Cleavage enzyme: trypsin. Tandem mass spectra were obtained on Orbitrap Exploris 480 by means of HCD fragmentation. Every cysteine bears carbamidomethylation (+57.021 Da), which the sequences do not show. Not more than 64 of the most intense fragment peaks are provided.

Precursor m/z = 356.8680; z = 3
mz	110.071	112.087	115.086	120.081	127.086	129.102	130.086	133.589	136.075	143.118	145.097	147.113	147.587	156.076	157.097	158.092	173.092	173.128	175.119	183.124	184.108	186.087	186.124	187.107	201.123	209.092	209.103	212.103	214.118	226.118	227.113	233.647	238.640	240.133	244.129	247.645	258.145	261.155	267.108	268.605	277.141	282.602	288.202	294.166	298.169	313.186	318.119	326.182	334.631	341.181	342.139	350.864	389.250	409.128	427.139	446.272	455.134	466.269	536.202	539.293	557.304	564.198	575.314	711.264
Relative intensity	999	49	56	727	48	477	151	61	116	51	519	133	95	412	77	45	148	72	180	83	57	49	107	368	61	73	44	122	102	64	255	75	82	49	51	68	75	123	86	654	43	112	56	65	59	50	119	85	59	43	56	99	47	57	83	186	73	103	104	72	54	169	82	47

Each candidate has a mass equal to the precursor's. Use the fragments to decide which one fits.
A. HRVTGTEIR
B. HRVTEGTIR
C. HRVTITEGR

(B)
Ion types: b and y; matched: 7 for A, 9 for B and 6 for C.

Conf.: 99%
Ions assigned: 175.119 is y1 | 288.202 is y2 | 389.250 is y3 | 446.272 is y4 | 575.314 is y5 | 466.269 is y8++ | 294.166 is b2 | 147.587 is b2++ | 247.645 is b4++ | 158.092 is y1-NH3 | 186.124 is y3-H2O++ | 557.304 is y5-H2O | 277.141 is b2-NH3 | 238.640 is b4-H2O++ | 350.864 is p-H2O+++ | 110.071 is immonium H | 112.087 is immonium R-NH3